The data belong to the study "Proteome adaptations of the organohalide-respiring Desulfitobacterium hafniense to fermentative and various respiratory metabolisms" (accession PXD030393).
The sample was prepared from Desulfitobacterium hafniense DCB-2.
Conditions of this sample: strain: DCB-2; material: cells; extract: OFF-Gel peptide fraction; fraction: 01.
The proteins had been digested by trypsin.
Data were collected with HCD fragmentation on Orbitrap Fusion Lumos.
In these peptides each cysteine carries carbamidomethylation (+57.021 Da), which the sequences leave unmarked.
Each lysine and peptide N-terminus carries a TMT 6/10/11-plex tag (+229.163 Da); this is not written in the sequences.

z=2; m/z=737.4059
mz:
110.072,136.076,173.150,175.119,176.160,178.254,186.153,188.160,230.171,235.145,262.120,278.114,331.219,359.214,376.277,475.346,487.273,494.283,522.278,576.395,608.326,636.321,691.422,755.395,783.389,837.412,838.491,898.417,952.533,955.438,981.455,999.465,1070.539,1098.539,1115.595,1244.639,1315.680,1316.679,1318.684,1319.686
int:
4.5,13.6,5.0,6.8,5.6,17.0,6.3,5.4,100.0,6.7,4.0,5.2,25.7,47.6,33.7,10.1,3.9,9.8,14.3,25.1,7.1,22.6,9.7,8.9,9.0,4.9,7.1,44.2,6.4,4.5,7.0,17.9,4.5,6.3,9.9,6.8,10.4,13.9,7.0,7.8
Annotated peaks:
ion	m/z
imm. Y	136.076
whole tag	230.171
int(NF)	262.120
int(YN)	278.114
a1	331.219
b1	359.214
y1	376.277
y2	475.346
a2	494.283
b2	522.278
y3	576.395
a3	608.326
b3	636.321
y4	691.422
a4	755.395
b4	783.389
y5	838.491
b5	898.417
y6	952.533
b6-18	981.455
b6	999.465
a7	1070.539
b7	1098.539
y7	1115.595
Putative peptide: EYNFDTVK
Estimated confidence: 99%
Alternative assignments: none found
Elemental formula: C62[13C]8H106N12[15N]2O20 | Calculated mass: 1472.7917 Da | Matched intensity: 79% | Cleavages seen: 7 of 7 | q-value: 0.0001 | Species: Desulfitobacterium hafniense | Neutral mass: 1472.797 Da | Residues the ladder does not order: none